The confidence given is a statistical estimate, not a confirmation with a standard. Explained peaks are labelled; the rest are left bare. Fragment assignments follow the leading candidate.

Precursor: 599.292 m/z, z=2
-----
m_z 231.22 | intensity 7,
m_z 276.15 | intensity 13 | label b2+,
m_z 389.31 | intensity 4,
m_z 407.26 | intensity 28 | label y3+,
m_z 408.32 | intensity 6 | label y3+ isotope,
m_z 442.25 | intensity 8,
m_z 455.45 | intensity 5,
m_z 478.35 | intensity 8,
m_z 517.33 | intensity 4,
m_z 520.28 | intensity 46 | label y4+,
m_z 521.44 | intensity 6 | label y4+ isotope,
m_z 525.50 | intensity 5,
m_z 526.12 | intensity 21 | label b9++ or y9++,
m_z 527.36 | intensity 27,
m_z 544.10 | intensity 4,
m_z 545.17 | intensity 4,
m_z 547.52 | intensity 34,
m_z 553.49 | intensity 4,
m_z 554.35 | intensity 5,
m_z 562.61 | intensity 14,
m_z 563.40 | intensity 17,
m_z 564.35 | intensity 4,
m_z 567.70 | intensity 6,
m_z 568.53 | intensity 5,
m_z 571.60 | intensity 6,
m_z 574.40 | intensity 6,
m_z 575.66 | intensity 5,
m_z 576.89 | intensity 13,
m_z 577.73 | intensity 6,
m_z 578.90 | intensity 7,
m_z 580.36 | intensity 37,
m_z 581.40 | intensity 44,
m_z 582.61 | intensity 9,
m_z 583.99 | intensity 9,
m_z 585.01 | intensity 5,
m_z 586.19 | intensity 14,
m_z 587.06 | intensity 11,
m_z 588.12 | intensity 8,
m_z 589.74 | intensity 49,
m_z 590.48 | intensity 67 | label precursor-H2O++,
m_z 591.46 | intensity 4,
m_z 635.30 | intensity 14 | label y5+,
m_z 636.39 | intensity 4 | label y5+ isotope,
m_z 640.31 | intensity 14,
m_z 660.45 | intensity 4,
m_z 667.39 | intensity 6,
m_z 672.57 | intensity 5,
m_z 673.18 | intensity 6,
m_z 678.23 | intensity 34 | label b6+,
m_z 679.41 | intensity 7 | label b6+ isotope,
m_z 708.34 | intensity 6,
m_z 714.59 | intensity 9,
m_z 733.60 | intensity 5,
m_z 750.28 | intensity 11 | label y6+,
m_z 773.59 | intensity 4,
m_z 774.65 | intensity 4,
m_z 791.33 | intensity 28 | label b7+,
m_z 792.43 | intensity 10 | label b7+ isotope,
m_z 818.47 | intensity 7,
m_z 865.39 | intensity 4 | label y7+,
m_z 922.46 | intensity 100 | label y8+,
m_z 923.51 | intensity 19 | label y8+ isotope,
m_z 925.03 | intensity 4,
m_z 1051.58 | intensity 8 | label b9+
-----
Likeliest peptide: FKGDDDIPYK
Confidence in the match: confident
Formula: C55H80N12O18; Monoisotopic mass: 1196.5714 Da; Cleavages seen: 7 of 9; Organism: Saccharomyces cerevisiae; Order not shown by the fragments: F1-K2, P8-Y9

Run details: The origin of the sample is Saccharomyces cerevisiae. Sample details: run type: fraction series; material: daughter cells; time: one synchronized cell cycle from virgin G1 cells; fraction: 4. Protease: trypsin. Spectra were acquired on LTQ Orbitrap. Expect fragment mass errors of up to 0.5 m/z.